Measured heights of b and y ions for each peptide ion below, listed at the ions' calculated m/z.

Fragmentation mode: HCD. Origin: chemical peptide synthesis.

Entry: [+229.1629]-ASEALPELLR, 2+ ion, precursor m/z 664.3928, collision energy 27
701.403,"100" <b5>
175.119,"98" <y1>
401.287,"86" <y3>
301.207,"59" <b1>
927.498,"47" <b7>
517.282,"45" <b3>
627.382,"29" <y5>
811.504,"25" <y7>
588.319,"24" <b4>
1027.578,"24" <y9>
1153.667,"22" <b9>
388.239,"16" <b2>
740.466,"14" <y6>
288.203,"6" <y2>

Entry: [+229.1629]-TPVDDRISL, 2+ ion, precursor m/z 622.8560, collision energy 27
642.366,"100" <b4>
603.346,"99" <y5>
331.218,"51" <b1>
914.494,"36" <y8>
488.319,"25" <y4>
457.251,"22" <b6++>
757.393,"17" <b5>
557.309,"9" <b8++>
219.134,"8" <y2>
332.218,"7" <y3>
457.751,"7" <y8++>
513.793,"5" <b7++>
527.339,"5" <b3>

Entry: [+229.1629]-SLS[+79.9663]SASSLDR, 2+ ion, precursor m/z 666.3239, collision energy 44
175.119,"100" <y1>
317.202,"33" <b1>
430.286,"12" <b2>
735.363,"7" <y7>
290.146,"6" <y2>
490.262,"5" <y4>
577.294,"5" <y5>
403.230,"4" <y3>
648.331,"4" <y6>

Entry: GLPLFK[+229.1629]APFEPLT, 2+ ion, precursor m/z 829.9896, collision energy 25
744.937,"100" <y11++>
330.202,"69" <y3>
1329.777,"51" <b10>
956.613,"45" <b7>
770.460,"37" <b12++>
703.366,"35" <y6>
885.576,"34" <b6>
774.403,"32" <y7>
665.392,"21" <b10++>
713.918,"18" <b11++>
1131.661,"15" <y8>
1278.729,"11" <y9>
268.166,"9" <b3>
233.150,"7" <y2>
381.250,"7" <b4>
1200.734,"7" <b9>
528.318,"6" <b5>
459.245,"5" <y4>
1391.814,"4" <y10>

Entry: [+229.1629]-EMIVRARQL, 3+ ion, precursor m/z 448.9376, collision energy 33
490.253,"100" <b2>
359.213,"73" <b1>
603.337,"50" <b3>
487.299,"32" <y4>
429.757,"23" <b5++>
493.800,"17" <y8++>
132.102,"15" <y1>
543.326,"14" <b7++>
416.262,"10" <y3>
465.276,"10" <b6++>
260.160,"5" <y2>
702.406,"5" <b4>
371.738,"4" <y6++>
322.204,"3" <y5++>
428.280,"3" <y7++>
643.400,"2" <y5>

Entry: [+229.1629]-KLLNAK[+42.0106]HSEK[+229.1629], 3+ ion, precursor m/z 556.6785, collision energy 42
592.350,"100" <y3>
471.349,"53" <b2>
376.276,"50" <y1>
729.409,"48" <y4>
698.476,"40" <b4>
505.318,"36" <y2>
769.513,"33" <b5>
365.208,"27" <y4++>
584.433,"27" <b3>
939.619,"22" <b6>
899.515,"5" <y5>
450.261,"4" <y5++>
646.880,"4" <b9++>

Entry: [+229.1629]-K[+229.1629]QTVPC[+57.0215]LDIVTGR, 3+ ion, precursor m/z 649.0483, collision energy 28
458.305,"100" <b4++>
408.771,"31" <b3++>
515.771,"23" <y9++>
545.341,"23" <y5>
700.902,"23" <b8++>
1030.535,"15" <y9>
643.389,"8" <b7++>

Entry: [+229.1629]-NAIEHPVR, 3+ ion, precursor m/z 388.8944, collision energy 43
415.250,"100" <b2>
344.213,"77" <b1>
371.240,"52" <y3>
175.119,"50" <y1>
528.334,"22" <b3>
274.187,"13" <y2>
508.299,"8" <y4>
657.377,"7" <b4>
186.124,"3" <y3++>
254.653,"2" <y4++>
637.342,"2" <y5>

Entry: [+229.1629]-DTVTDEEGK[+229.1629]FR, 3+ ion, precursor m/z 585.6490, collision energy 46
175.119,"100" <y1>
446.245,"54" <b2>
345.197,"50" <b1>
761.388,"37" <b5>
545.313,"28" <b3>
497.780,"27" <y6++>
368.737,"17" <y4++>
433.258,"11" <y5++>
322.187,"10" <y2>
646.361,"9" <b4>
890.430,"8" <b6>
736.467,"7" <y4>
705.875,"6" <y10++>
994.552,"6" <y6>
655.351,"4" <y9++>
717.380,"4" <b9++>
1210.627,"4" <y8>

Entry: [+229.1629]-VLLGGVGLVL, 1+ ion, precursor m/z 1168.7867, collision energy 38
329.239,"100" <b1>
442.323,"82" <b2>
669.450,"30" <b5>
555.407,"27" <b3>
612.428,"20" <b4>
825.540,"18" <b7>
231.170,"15" <y2>
768.518,"10" <b6>
938.624,"3" <b8>

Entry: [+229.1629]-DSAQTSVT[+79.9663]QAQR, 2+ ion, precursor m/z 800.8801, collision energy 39
175.119,"100" <y1>
345.197,"42" <b1>
503.266,"35" <b3>
631.325,"29" <b4>
502.273,"23" <y4>
374.215,"22" <y3>
732.373,"21" <b5>
819.405,"20" <b6>
303.178,"15" <y2>
432.229,"15" <b2>
918.473,"7" <b7>

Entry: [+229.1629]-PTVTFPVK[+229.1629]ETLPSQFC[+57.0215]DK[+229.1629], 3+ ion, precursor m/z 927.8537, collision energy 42
376.276,"100" <y1>
428.271,"51" <b2>
628.387,"47" <b4>
527.339,"37" <b3>
775.455,"31" <b5>
1110.545,"30" <y7>
651.333,"22" <y3>
729.442,"22" <b9++>
491.303,"17" <y2>
798.402,"15" <y4>
779.966,"11" <b10++>
664.921,"10" <b8++>
1013.492,"7" <y6>
971.576,"6" <b7>
327.223,"4" <b1>
872.508,"4" <b6>
836.508,"3" <b11++>
926.460,"3" <y5>
1004.053,"3" <y13++>
1223.629,"3" <y8>
905.992,"2" <y11++>
1324.677,"2" <y9>
1457.877,"2" <b9>
1077.587,"1" <y14++>

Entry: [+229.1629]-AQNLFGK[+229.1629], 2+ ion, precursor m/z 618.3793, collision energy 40
543.309,"100" <b3>
433.297,"87" <y2>
301.207,"83" <b1>
580.366,"78" <y3>
429.266,"59" <b2>
376.276,"58" <y1>
656.393,"53" <b4>
693.450,"27" <y4>
803.461,"27" <b5>
807.493,"25" <y5>
935.551,"14" <y6>
860.483,"10" <b6>

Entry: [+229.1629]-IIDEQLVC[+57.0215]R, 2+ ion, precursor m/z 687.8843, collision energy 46
571.365,"100" <b3>
175.119,"69" <y1>
343.254,"64" <b1>
700.408,"56" <b4>
828.466,"40" <b5>
804.403,"34" <y6>
456.338,"23" <b2>
335.150,"18" <y2>
675.361,"15" <y5>
434.218,"9" <y3>
547.302,"8" <y4>
919.430,"6" <y7>
1032.514,"6" <y8>
941.551,"4" <b6>